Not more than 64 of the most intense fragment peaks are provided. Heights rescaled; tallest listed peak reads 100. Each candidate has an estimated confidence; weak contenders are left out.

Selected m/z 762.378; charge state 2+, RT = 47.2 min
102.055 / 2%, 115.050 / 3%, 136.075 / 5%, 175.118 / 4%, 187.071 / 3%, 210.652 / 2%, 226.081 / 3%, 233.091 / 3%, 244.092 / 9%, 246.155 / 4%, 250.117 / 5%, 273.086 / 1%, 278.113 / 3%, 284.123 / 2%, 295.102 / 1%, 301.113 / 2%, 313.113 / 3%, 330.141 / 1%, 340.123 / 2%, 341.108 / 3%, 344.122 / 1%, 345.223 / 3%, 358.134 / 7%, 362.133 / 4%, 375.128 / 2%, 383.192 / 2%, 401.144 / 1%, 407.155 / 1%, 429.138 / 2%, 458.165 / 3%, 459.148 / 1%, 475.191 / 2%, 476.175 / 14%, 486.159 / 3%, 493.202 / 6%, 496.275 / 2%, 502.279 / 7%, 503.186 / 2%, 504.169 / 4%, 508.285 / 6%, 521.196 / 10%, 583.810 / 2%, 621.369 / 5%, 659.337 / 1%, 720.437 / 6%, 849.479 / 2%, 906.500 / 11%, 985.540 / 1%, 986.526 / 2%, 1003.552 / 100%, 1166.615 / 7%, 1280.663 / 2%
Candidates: {"GGENYPGEVLYVAR": "almost certain"}
Theoretical neutral mass: 1522.7416 Da
Share of listed intensity explained: 85%
Bond coverage: 12 of 13
Source protein: Natterin-4-like (LOC116306141, A0A6P8IY19)
Order taken from the database: none
Labelled peaks: immonium E at 102.055, b2 at 115.050, immonium Y at 136.075, y1 at 175.118, internal GE at 187.071, b3-H2O at 226.081, b3 at 244.092, y2 at 246.155, internal NY-CO at 250.117, internal NY at 278.113, internal PGE at 284.123, internal GEN at 301.113, a4 at 330.141, b4-H2O at 340.123, b4-NH3 at 341.108, y3 at 345.223, b4 at 358.134, internal PGEV at 383.192, internal ENY at 407.155, a5 at 493.202, internal PGEVL at 496.275, y9^2 at 502.279, b5-H2O at 503.186, b5-NH3 at 504.169, y4 at 508.285, b5 at 521.196, y10^2 at 583.810, y5 at 621.369, internal PGEVLY at 659.337, y6 at 720.437, y7 at 849.479, y8 at 906.500, y9-H2O at 985.540, y9-NH3 at 986.526, y9 at 1003.552, y10 at 1166.615, y11 at 1280.663

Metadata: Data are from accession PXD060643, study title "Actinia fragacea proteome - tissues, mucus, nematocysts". Organism(s): Actinia fragacea. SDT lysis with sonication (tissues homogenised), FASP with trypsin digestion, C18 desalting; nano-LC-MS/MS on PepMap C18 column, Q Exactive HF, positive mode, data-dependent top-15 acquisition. The sample was digested using trypsin. Data acquired on Q Exactive HF.